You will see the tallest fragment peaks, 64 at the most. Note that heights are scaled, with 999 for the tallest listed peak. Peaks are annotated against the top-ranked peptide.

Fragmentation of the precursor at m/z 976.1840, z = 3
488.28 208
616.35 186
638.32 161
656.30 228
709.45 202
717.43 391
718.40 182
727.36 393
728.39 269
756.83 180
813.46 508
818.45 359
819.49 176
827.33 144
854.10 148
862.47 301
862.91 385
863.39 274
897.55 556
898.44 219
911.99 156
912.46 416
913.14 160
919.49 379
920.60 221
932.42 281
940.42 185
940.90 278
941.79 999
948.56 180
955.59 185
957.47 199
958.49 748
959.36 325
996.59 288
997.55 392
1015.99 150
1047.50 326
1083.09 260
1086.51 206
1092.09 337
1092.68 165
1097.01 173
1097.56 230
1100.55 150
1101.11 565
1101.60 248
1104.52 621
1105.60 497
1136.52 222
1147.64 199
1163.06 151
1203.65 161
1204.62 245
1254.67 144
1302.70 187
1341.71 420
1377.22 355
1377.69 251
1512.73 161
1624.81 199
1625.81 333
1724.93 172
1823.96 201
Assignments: 488.28 is y4, 616.35 is y5, 717.43 is y6, 818.45 is y7, 919.49 is y8, 1047.50 is y10, 1104.52 is y11, 1203.65 is y12, 1302.70 is y13, 1015.99 is y20 2+, 1100.55 is y22 2+, 1136.52 is y23 2+, 1377.69 is y28 2+, 656.30 is b7, 727.36 is b8, 897.55 is b10, 996.59 is b11, 1254.67 is b13, 756.83 is b16 2+, 1624.81 is b17, 862.91 is b18 2+, 912.46 is b19 2+, 940.90 is b20 2+, 1377.22 is b29 2+, 958.49 is y9-H2O, 1086.51 is y11-H2O, 638.32 is b7-H2O, 709.45 is b8-H2O, 957.47 is y19-NH3 2+ or y19-H2O 2+, 718.40 is y6 iso1, 819.49 is y7 iso1, 898.44 is b10 iso1, 920.60 is y8 iso1, 959.36 is y9-H2O iso1
Leading candidate: TAIADLAAGLVEEGEAIVVGAGTTTQELAR
Certainty: 0.99
Lower-ranked matches: none found
Formula: C125H212N34O46; Calculated monoisotopic mass: 2925.5295 Da; Matched intensity: 53%; Cleavages seen: 17 of 29; From protein: Putative DeoR-family transcriptional regulator (KY5_5053, A0A291QED3); Location: 68-97; Taxon: Streptomyces formicae; Neutral mass: 2925.530 Da

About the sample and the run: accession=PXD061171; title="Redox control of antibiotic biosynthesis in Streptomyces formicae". Derived from Streptomyces formicae. Experimental condition: material: whole-cell biomass; medium: SFM agar; time: 5 days growth. Protein digestion was performed with trypsin. For these measurements the instrument was Orbitrap Eclipse and fragmentation was done by CID. The fragment scans are low resolution (about ±0.5 m/z).